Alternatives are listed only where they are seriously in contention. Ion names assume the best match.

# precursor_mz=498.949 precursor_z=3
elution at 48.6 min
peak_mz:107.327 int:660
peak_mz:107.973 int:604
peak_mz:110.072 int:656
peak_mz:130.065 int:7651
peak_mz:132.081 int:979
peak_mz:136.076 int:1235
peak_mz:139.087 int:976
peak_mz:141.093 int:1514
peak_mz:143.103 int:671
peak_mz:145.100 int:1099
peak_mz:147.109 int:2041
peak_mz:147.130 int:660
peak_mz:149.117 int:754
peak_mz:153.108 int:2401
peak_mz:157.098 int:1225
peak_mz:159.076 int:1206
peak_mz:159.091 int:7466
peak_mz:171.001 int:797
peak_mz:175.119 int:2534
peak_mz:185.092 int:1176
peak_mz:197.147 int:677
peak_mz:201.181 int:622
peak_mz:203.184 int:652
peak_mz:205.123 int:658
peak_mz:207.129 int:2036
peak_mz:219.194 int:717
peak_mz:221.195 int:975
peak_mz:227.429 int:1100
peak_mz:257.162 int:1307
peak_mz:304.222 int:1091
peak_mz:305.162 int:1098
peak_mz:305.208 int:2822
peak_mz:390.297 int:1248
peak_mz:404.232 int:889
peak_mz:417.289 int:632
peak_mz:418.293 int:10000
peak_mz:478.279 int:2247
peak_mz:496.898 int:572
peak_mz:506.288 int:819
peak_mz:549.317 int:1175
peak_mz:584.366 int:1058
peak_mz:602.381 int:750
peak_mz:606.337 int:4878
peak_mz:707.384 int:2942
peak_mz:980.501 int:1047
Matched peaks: 175.119 y1, 478.279 y4, 549.317 y5, 606.337 y6, 707.384 y7, 980.501 y9, 418.293 b1, 602.381 b3, 257.162 y2-NH3, 404.232 y3-NH3, 584.366 b3-H2O, 390.297 a1, 157.098 internal PS-CO, 159.076 internal TG, 185.092 internal PS, 159.091 Imm-W
Best hit: [iTRAQ8plex]-IPSWTGAGFVR
Match confidence: firm, 99%
Cleavages seen: 8 of 10; Neutral mass: 1493.825 Da; Order not fixed by the main ion series: G8-V10

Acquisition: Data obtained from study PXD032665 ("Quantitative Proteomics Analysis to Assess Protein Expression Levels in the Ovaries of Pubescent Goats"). Material from Capra hircus was analysed. The protease here was trypsin. Instrument for these spectra: Q Exactive HF.